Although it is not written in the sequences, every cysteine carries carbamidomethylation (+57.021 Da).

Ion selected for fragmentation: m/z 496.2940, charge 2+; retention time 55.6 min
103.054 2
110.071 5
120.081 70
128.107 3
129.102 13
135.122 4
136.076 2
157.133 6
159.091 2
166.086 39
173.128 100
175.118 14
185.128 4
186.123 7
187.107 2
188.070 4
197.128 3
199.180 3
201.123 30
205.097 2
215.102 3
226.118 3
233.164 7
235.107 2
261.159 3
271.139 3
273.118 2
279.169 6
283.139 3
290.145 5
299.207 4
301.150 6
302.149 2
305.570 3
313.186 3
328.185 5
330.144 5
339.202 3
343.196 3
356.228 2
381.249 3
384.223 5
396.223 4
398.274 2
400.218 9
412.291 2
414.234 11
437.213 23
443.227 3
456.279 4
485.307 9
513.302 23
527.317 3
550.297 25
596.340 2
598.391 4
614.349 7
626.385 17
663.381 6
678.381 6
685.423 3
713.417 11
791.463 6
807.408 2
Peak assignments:
ion	m/z
imm F	120.08
y1	166.09
a2	173.13
int(GK)	186.12
int(DV-CO)	187.11
b2	201.12
int(DV)	215.10
y2-H2O	261.16
y2	279.17
int(LGK)	299.21
int(GKD)	301.15
int(DVL)	328.19
int(KDV)	343.20
int(GKDV)	400.22
int(LLGK)	412.29
int(LGKD)	414.23
int(KDVL)	456.28
b6-H2O	596.34
b6	614.35
y6	678.38
a7	685.42
b7	713.42
y7	791.46
Peptide: SLLGKDVLF
Probability correct: 0.98
Also possible: nothing close
PTMs: none; Elemental formula: C47H78N10O13; Theoretical neutral mass: 990.5750 Da; Matched intensity: 59%; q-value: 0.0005; Measured neutral mass: 990.573 Da; Specificity: one end was not made by the enzyme; Stretches of unproven order: S1-L2, G4-D6

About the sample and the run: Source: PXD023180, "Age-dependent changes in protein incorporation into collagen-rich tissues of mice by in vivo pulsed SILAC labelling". Sample source (organism): Mus musculus. The protein sample was treated with trypsin for digestion. Note that fragmentation was by HCD.